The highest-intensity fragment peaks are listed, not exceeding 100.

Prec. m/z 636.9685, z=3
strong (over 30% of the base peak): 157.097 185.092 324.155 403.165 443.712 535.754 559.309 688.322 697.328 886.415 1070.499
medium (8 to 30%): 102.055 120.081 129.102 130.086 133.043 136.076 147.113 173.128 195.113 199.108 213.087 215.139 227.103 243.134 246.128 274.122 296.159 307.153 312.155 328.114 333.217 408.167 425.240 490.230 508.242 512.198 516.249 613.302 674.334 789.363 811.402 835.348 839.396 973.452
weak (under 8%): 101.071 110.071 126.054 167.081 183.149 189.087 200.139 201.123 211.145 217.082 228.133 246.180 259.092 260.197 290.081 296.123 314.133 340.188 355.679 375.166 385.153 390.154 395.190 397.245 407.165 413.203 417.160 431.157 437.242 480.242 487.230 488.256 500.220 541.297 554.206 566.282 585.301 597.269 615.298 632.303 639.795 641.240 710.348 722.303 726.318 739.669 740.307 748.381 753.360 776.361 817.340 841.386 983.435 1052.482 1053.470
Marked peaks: y1 +K at 147.113, y2 +V at 246.180, y3 +S at 333.217, y5 +PE at 559.309, y6 +D at 674.334, y7 +D at 789.363, y8 +P at 886.415, y8++ at 443.712, y9 +S at 973.452, y9++ at 487.230, y10 +P at 1070.499, y10++ at 535.754, y13++ +PPE at 697.328, b2 +LE at 243.134, b3 +C[Carbamidomethyl] at 403.165, b4 +L at 516.249, b5 +P at 613.302, b6 +P at 710.348, b7 +E at 839.396, y1-H2O at 129.102, y1-NH3 at 130.086, y5-H2O at 541.297, y10-H2O at 1052.482, y10-NH3 at 1053.470, y12-H2O++ at 639.795, y13-H2O++ at 688.322, b3-H2O at 385.153, a2 at 215.139, a3 at 375.166, a4 at 488.256, a7 at 811.402, internal-PS-CO at 157.097, internal-PS-H2O at 167.081, internal-LP-CO at 183.149, internal-PS at 185.092, internal-ES-CO at 189.087, internal-PP at 195.113, internal-PE-CO at 199.108, internal-LP at 211.145, internal-PD at 213.087, internal-ES at 217.082, internal-PE at 227.103, internal-C[Carbamidomethyl]L-CO at 246.128, internal-C[Carbamidomethyl]L at 274.122, internal-EC[Carbamidomethyl] at 290.081, internal-EPS-H2O at 296.123, internal-EPS at 314.133, internal-PPE at 324.155, internal-PDD at 328.114, internal-PESV at 413.203, internal-LPPE at 437.242, internal-EC[Carbamidomethyl]LP at 500.220, internal-PPEPS at 508.242, internal-PSPDD at 512.198, internal-PDDPE at 554.206, internal-PDDPES at 641.240, immonium E at 102.055, immonium C(cam) at 133.043
Proposed sequence: LEC[Carbamidomethyl]LPPEPSPDDPESVK
Confidence: 99%
Modifications: carbamidomethylation on C3; Elemental formula: C82H129N19O31S; Calculated mass: 1907.8823 Da; Mass error: +0.7 ppm; Backbone bonds with an ion: 14 of 16; Protein: FAS-associated factor 2 (FAF2, Q96CS3); Protein positions: 347-363; Taxon: Homo sapiens; Stretches of unproven order: L1-E2, P13-E14

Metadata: The sample was obtained from Homo sapiens. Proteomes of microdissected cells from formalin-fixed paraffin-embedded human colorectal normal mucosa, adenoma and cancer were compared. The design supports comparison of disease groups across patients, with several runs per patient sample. The sample: material: colorectal tissue, microdissected cells (FFPE); clinical group: adenoma. The protease used was trypsin. Fragmentation was carried out by HCD.